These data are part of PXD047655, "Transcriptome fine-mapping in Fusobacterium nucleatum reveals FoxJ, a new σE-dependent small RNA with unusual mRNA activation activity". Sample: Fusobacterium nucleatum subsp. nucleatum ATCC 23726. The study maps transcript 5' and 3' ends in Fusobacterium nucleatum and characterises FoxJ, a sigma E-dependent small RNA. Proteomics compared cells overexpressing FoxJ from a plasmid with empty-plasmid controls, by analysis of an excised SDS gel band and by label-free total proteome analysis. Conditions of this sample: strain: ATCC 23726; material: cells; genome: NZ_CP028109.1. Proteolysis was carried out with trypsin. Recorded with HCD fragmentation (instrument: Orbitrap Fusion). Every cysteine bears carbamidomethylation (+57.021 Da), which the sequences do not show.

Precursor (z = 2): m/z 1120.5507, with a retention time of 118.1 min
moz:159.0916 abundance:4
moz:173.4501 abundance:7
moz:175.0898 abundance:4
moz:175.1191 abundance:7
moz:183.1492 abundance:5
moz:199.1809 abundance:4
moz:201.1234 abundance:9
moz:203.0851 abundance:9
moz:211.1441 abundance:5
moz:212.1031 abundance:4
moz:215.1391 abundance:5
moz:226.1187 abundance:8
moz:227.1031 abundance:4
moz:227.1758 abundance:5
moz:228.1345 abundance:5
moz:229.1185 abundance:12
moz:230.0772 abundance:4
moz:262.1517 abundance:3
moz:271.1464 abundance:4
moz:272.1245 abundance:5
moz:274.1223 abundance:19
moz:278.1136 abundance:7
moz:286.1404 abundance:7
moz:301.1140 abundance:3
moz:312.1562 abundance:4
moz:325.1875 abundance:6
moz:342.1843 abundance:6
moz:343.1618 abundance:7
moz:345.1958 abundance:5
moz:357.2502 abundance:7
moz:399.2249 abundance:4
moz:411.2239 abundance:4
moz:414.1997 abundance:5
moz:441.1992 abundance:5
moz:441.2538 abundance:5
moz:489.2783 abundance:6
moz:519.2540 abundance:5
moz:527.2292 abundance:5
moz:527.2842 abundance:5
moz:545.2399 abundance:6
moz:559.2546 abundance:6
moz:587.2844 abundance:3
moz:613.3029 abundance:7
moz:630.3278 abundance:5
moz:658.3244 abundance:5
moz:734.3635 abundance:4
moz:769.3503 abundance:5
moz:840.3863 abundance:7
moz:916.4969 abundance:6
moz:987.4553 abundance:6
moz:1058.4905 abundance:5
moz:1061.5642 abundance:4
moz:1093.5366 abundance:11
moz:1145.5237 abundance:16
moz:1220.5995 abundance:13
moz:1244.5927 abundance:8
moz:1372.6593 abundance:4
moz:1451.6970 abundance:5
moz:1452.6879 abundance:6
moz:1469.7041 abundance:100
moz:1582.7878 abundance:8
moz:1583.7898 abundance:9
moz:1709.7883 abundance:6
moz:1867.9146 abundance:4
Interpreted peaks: [(175.1191, "y1"), (519.2540, "y5"), (769.3503, "y7"), (840.3863, "y8"), (987.4553, "y9"), (1058.4905, "y10"), (1145.5237, "y11"), (1244.5927, "y12"), (1372.6593, "y13"), (1469.7041, "y14"), (1582.7878, "y15"), (1867.9146, "y18"), (203.0851, "b2"), (274.1223, "b3"), (545.2399, "b6"), (658.3244, "b7"), (1451.6970, "y14-H2O"), (1452.6879, "y14-NH3"), (527.2292, "b6-H2O"), (175.0898, "a2"), (630.3278, "a7"), (183.1492, "internal LP-CO"), (199.1809, "internal LL-CO"), (201.1234, "internal DL-CO"), (211.1441, "internal LP"), (226.1187, "internal PQ"), (227.1758, "internal LL"), (228.1345, "internal QV"), (229.1185, "internal DL"), (272.1245, "internal VGD"), (286.1404, "internal GDL"), (325.1875, "internal PQV"), (343.1618, "internal AVGD"), (399.2249, "internal GDLL"), (1583.7898, "y15 M+1")]
Match: MAAVGDLLPQVSAFASYGTGER [0.99]
PTMs: none | Elemental formula: C98H154N26O32S | Error: -3.3 ppm | Cleavages seen: 15 of 21 | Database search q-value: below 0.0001 | Protein match: Outer membrane efflux protein (tolC, D5REV9) | Species: Fusobacterium nucleatum | Neutral mass: 2239.087 Da